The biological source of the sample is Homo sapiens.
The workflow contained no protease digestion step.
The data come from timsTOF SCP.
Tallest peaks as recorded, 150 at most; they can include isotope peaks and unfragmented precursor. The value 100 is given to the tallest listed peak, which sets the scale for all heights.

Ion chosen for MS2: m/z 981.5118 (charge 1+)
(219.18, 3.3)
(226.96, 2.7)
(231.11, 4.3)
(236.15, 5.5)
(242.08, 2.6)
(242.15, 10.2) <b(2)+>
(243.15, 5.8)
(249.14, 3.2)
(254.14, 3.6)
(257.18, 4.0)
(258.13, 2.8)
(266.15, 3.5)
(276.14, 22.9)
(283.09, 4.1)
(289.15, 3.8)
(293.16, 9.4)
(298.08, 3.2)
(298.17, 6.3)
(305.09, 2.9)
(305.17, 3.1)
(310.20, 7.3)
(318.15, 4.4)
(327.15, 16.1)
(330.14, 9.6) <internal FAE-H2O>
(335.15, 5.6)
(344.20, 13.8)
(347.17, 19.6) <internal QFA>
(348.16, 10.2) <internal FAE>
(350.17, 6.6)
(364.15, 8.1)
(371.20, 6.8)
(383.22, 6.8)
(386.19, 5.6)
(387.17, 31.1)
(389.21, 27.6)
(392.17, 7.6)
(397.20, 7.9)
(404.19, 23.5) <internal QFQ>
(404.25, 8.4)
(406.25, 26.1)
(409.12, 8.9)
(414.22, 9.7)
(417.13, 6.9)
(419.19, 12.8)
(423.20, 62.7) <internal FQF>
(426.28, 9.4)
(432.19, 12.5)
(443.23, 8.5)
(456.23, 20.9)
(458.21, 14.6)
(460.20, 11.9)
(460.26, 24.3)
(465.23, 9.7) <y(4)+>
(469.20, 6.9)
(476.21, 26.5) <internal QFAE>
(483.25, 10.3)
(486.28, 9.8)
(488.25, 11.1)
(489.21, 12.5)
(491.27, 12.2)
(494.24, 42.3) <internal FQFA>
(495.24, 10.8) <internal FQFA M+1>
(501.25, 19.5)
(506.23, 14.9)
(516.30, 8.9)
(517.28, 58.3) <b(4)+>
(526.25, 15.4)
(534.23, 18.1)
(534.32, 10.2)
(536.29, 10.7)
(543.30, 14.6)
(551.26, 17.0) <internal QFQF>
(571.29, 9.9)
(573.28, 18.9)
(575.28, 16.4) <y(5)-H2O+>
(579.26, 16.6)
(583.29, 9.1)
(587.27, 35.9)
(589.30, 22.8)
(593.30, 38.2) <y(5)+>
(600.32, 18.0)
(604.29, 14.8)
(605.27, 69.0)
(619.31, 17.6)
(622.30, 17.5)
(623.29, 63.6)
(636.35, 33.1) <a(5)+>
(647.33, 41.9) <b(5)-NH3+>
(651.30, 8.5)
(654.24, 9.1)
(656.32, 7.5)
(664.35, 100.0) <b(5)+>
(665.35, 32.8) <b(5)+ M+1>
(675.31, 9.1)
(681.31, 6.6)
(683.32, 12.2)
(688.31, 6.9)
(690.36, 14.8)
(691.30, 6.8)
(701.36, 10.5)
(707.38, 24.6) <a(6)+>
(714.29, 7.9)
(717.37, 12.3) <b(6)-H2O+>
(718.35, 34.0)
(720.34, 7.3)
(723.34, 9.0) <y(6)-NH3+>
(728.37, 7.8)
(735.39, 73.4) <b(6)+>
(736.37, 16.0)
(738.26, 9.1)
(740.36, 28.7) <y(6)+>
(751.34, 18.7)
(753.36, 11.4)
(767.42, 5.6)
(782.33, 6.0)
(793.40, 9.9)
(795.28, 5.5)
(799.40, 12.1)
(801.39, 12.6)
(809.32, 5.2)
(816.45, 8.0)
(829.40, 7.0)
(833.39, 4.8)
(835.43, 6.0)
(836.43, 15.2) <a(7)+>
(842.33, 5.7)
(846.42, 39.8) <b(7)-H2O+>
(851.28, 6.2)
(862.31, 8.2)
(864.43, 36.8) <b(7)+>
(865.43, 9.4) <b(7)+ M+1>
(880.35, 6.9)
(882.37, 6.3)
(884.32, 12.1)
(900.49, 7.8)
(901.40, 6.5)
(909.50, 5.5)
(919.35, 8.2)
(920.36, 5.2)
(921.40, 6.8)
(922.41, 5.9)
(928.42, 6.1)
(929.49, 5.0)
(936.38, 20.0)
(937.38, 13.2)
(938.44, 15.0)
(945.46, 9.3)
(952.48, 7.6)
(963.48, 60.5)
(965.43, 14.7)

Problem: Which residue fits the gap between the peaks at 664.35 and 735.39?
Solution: Observed 71.04, residue mass 71.04, matched to alanine (A).

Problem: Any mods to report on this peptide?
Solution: No, none to report.

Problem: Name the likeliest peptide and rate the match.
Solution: LQFQFAEV
Probability: 99%

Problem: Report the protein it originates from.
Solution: Leucine-rich repeat flightless-interacting protein 1 (LRRFIP1, Q32MZ4), residues 230 to 237.

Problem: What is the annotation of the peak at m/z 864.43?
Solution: That's b(7)+ at m/z 864.43, in other words the first 7 residues (LQFQFAE), charge 1+.

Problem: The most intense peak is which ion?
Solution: Peak m/z 664.35 -> b(5)+: the first 5 residues (LQFQF), charge 1+.